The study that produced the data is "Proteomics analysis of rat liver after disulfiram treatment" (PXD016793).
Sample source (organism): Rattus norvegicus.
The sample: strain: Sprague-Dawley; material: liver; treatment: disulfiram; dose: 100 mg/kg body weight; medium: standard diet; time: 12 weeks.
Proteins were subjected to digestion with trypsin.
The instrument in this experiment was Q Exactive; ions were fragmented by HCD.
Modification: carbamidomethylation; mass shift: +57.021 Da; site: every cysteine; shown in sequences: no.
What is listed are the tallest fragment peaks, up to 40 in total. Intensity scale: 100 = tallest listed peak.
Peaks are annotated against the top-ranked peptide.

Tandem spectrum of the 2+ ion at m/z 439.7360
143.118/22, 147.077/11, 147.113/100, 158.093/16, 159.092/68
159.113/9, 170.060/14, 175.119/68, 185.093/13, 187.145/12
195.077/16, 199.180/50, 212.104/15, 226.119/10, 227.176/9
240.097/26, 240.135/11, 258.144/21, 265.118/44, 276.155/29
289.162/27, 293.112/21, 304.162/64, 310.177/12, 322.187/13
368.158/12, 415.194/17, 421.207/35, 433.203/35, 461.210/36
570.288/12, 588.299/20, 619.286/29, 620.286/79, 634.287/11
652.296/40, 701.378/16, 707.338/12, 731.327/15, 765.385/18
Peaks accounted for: y1 at 147.113, y5 at 652.296, y6 at 765.385, b2 at 227.176, y2-NH3 at 258.144, y5-CH4SO at 588.299, y5-H2O at 634.287, y6-CH4SO at 701.378, a2 at 199.180
Call: LLEM[Oxidation]TQK
Assignment confidence: good
Alternatives: none close
Explained intensity: 26%
Bond coverage: 3 of 6
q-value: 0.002
Source protein: MIA SH3 domain ER export factor 3 (Mia3, A0ABK0LMS4)
Residues: 1692-1698
Taxon: Rattus norvegicus
Neutral mass: 877.457 Da